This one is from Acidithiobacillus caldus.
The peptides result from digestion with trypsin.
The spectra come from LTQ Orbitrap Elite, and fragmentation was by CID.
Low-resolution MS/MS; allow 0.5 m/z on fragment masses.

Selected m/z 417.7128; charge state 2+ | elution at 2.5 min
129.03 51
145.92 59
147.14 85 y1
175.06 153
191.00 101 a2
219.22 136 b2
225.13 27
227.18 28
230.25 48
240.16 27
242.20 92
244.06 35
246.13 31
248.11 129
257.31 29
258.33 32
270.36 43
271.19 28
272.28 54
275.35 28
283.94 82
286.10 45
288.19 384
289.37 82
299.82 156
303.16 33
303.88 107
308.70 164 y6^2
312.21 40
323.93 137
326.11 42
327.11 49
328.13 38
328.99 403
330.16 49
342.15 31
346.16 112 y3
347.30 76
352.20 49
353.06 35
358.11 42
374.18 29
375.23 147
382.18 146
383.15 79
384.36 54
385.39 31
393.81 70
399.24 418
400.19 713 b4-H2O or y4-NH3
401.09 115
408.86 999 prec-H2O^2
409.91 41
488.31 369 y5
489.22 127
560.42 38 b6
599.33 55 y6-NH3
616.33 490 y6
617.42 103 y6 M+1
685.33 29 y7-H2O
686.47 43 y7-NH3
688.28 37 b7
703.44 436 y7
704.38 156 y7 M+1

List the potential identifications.
MSQAAAQK, very strong

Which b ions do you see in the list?
b2, b6 and b7.

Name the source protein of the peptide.
Conjugal transfer protein TraT (BAE27_11860, A0A1E7YWM8), residues 113 to 120.

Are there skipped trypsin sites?
No site was missed.

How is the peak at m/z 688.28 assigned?
m/z 688.28 corresponds to b7, i.e. the first 7 residues (MSQAAAQ), charge 1+.